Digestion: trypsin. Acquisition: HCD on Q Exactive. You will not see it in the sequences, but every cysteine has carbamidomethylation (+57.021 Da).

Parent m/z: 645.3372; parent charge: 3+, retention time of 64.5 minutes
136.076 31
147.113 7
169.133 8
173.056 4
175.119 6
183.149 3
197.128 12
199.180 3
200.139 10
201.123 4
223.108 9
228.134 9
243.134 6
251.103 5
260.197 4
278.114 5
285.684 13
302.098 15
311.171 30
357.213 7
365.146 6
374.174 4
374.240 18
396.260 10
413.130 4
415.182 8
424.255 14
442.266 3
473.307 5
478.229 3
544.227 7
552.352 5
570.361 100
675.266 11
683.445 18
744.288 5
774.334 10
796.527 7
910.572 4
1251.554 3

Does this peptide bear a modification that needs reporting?
Yes, list deamidation on N1.

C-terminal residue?
Lysine, written K.

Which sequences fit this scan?
* N(deam)GELEMVSYNLIPVNLK, high

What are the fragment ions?
| m/z | ion |
|---|---|
| 570.361 | y5 |
| 136.076 | imm Y |
| 311.171 | internal-PVN |
| 683.445 | y6 |
| 374.240 | y3 |
| 302.098 | b3 |
| 424.255 | internal-IPVN |
| 285.684 | y5^2+ |
| 197.128 | internal-PV |
| 675.266 | b6 |
| 200.139 | internal-NL-CO |
| 774.334 | b7 |
| 228.134 | internal-NL |
| 223.108 | internal-SY-CO |
| 169.133 | internal-PV-CO |
| 415.182 | b4 |
| 147.113 | y1 |
| 544.227 | b5 |
| 357.213 | y3-NH3 |
| 796.527 | y7 |
| 365.146 | internal-SYN |
| 243.134 | internal-EL |
| 278.114 | internal-YN |
| 473.307 | y4 |
| 251.103 | internal-SY |
| 374.174 | internal-LEM |
| 173.056 | b2 |
| 260.197 | y2 |
| 910.572 | y8 |
| 478.229 | internal-SYNL |
| 1251.554 | b11 |

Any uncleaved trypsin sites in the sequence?
Zero missed sites.

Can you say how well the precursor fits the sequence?
Theoretical m/z = 645.3362, thus error = +1.6 ppm.